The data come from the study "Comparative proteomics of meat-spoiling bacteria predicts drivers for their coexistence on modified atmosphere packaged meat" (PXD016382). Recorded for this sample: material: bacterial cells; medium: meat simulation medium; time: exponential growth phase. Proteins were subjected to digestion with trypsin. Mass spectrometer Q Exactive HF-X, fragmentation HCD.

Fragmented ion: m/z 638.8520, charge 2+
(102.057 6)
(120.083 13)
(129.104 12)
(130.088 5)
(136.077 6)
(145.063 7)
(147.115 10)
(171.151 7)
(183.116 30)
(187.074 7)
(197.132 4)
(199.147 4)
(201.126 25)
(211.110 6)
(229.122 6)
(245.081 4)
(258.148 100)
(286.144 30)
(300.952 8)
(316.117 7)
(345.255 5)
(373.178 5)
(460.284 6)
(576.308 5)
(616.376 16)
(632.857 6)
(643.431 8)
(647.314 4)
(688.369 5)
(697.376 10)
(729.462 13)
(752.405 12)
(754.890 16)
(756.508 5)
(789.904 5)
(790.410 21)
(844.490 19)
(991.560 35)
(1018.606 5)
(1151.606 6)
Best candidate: [Carbamidomethyl]-DLFDLGVDVVK
Probability correct: 65%
Alternatives: D[Carbamidomethyl]LFDLGVDVVK (5%)
The doubt is over which residue is modified.
Precursor neutral mass: 1275.689 Da
Interpreted peaks (best match):
(102.057 6) [?]
(120.083 13) [F immonium]
(129.104 12) [y1-H2O]
(130.088 5) [y1-NH3]
(136.077 6) [?]
(145.063 7) [a1]
(147.115 10) [y1]
(171.151 7) [int. VV-CO]
(183.116 30) [?]
(187.074 7) [?]
(197.132 4) [?]
(199.147 4) [int. VV]
(201.126 25) [int. DL-CO]
(211.110 6) [?]
(229.122 6) [int. DL]
(245.081 4) [?]
(258.148 100) [a2]
(286.144 30) [b2]
(300.952 8) [?]
(316.117 7) [?]
(345.255 5) [y3]
(373.178 5) [?]
(460.284 6) [y4]
(576.308 5) [?]
(616.376 16) [y6]
(632.857 6) [?]
(643.431 8) [?]
(647.314 4) [?]
(688.369 5) [?]
(697.376 10) [?]
(729.462 13) [y7]
(752.405 12) [?]
(754.890 16) [?]
(756.508 5) [?]
(789.904 5) [?]
(790.410 21) [?]
(844.490 19) [y8]
(991.560 35) [y9]
(1018.606 5) [?]
(1151.606 6) [?]